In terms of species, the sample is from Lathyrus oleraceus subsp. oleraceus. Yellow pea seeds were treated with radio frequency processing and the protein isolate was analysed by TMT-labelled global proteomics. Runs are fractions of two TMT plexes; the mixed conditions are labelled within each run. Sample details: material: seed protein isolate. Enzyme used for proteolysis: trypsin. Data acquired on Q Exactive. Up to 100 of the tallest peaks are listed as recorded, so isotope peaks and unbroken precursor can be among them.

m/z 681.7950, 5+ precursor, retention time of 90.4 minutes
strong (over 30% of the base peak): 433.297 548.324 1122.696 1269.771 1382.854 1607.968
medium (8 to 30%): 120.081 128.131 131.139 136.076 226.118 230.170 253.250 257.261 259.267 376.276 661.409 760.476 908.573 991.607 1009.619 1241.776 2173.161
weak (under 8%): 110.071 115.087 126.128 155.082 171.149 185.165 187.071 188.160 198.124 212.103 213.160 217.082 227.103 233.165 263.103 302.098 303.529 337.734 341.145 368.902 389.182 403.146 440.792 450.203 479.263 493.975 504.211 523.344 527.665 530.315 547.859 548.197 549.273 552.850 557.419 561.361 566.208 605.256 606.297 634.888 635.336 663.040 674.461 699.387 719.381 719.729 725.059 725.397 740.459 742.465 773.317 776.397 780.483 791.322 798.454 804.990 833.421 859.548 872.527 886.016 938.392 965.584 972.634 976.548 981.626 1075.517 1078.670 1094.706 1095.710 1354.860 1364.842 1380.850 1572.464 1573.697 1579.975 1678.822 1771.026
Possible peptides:
#1 (tmt)-SK(tmt)PHTLFLPQYTDADFILVVLS(fo)GK(tmt) | tentative
#2 (tmt)-SK(tmt)PHTIFLPQYTDADFILVVLS(fo)GK(tmt) | tentative
The sequence fits with Ile and with Leu.
Matched peaks (first sequence):
y1: 376.276
y2: 433.297
y3: 548.324
y4: 661.409
y5: 760.476
y6: 859.548
y7: 972.634
b2: 674.461
b2^2: 337.734
b4: 908.573
b4^3: 303.529
b5: 1009.619
b6: 1122.696
b7: 1269.771
b8: 1382.854
b9^2: 740.459
b9^3: 493.975
b10: 1607.968
b11: 1771.026
b11^2: 886.016
b13^3: 663.040
b15: 2173.161
b15^3: 725.059
y3-18: 530.315
y5-18: 742.465
b5-18: 991.607
b6-18^2: 552.850
b8-18: 1364.842
a5: 981.626
a6: 1094.706
a7: 1241.776
a8: 1354.860
a10: 1579.975
internal-LV-28: 185.165
internal-DA: 187.071
internal-PQ-28: 198.124
internal-LV: 213.160
internal-TD: 217.082
internal-PQ: 226.118
internal-DF: 263.103
internal-DAD: 302.098
internal-PQY: 389.182
internal-TDAD: 403.146
internal-PQYTD: 605.256
imm H: 110.071
imm F: 120.081
imm Y: 136.076
intact tag: 230.170
reporter ion: 126.128
reporter ion: 128.131
reporter ion: 131.139
b15^3 13C: 725.397
a6 13C: 1095.710